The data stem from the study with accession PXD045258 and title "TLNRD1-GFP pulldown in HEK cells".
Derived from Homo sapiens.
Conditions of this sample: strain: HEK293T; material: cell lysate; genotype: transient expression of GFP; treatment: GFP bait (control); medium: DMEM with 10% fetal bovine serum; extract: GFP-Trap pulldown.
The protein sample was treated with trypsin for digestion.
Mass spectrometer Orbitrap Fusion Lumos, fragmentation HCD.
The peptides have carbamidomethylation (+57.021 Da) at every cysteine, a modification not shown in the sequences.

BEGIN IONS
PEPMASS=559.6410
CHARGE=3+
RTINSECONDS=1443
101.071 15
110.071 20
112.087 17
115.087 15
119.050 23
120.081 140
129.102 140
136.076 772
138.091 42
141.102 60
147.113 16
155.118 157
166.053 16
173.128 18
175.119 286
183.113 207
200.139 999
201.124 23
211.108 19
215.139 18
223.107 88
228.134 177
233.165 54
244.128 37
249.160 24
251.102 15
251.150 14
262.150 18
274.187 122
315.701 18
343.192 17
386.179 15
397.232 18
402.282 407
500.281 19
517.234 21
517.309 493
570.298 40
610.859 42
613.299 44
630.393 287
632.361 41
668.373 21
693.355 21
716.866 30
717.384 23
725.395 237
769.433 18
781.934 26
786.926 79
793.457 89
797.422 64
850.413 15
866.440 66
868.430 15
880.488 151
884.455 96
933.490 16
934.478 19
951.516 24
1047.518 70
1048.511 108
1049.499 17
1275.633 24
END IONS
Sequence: KLFQIYSKSPFYR
Match probability: 75%
Alternatives: another sequence or form - 25%
Neutral mass: 1675.901 Da
What each peak is:
* 175.119 = y1
* 797.422 = y6
* 884.455 = y7
* 1047.518 = y8
* 517.309 = b4
* 630.393 = b5
* 315.701 = b5++
* 793.457 = b6
* 397.232 = b6++
* 880.488 = b7
* 866.440 = y7-H2O
* 500.281 = b4-NH3
* 223.107 = int. YS-CO
* 251.102 = int. YS
* 101.071 = imm Q
* 112.087 = imm R-NH3
* 120.081 = imm F
* 136.076 = imm Y